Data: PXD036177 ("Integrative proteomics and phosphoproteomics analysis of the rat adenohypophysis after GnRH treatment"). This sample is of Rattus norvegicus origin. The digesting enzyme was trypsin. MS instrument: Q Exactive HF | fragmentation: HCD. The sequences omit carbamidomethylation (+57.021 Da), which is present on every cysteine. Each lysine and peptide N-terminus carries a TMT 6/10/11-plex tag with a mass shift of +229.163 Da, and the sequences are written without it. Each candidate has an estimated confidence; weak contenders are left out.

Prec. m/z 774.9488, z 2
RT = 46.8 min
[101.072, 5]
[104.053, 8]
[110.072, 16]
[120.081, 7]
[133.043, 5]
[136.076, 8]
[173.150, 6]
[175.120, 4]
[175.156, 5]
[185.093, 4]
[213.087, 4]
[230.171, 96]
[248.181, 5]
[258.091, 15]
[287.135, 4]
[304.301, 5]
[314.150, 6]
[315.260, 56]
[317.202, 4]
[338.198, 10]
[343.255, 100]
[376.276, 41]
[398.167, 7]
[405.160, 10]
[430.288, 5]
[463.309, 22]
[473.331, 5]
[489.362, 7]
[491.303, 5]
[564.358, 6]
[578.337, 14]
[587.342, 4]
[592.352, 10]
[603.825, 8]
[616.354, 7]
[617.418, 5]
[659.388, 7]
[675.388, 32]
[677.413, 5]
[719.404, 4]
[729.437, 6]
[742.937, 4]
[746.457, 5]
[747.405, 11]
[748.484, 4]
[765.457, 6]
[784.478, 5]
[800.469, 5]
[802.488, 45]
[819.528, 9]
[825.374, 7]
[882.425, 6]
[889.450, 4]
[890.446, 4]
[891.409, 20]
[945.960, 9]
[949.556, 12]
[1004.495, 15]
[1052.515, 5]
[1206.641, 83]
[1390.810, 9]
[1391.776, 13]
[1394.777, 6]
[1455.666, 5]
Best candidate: IPCFPIESK
Confidence: 99%
Also possible: nothing close
Modifications: only the fixed ones; Molecular formula: C66[13C]8H119N13[15N]2O18S; Monoisotopic mass: 1547.8787 Da; Precursor mass error: +2.8 ppm; Intensity explained: 60%; Backbone bonds with an ion: 6 of 8; Residues the ladder does not order: P2-C3, P5-I6
Peaks accounted for:
[101.072, 5] n/a
[104.053, 8] n/a
[110.072, 16] n/a
[120.081, 7] imm F
[133.043, 5] imm C(cam)
[136.076, 8] n/a
[173.150, 6] n/a
[175.120, 4] n/a
[175.156, 5] n/a
[185.093, 4] n/a
[213.087, 4] n/a
[230.171, 96] whole tag
[248.181, 5] n/a
[258.091, 15] int(PC)
[287.135, 4] n/a
[304.301, 5] n/a
[314.150, 6] n/a
[315.260, 56] a1
[317.202, 4] n/a
[338.198, 10] n/a
[343.255, 100] b1
[376.276, 41] y1
[398.167, 7] n/a
[405.160, 10] int(PCF)
[430.288, 5] n/a
[463.309, 22] y2
[473.331, 5] n/a
[489.362, 7] n/a
[491.303, 5] n/a
[564.358, 6] n/a
[578.337, 14] n/a
[587.342, 4] n/a
[592.352, 10] y3
[603.825, 8] y8²⁺
[616.354, 7] n/a
[617.418, 5] n/a
[659.388, 7] n/a
[675.388, 32] n/a
[677.413, 5] n/a
[719.404, 4] n/a
[729.437, 6] n/a
[742.937, 4] n/a
[746.457, 5] n/a
[747.405, 11] b4
[748.484, 4] n/a
[765.457, 6] n/a
[784.478, 5] y5-H2O
[800.469, 5] n/a
[802.488, 45] y5
[819.528, 9] n/a
[825.374, 7] n/a
[882.425, 6] n/a
[889.450, 4] n/a
[890.446, 4] n/a
[891.409, 20] n/a
[945.960, 9] n/a
[949.556, 12] y6
[1004.495, 15] n/a
[1052.515, 5] n/a
[1206.641, 83] y8
[1390.810, 9] n/a
[1391.776, 13] n/a
[1394.777, 6] n/a
[1455.666, 5] n/a
Probable co-eluting peptide: SLGEIAALTSK [z=2] - b2 430.288, y3 564.358, b4 616.354, b5 729.437, b6 800.469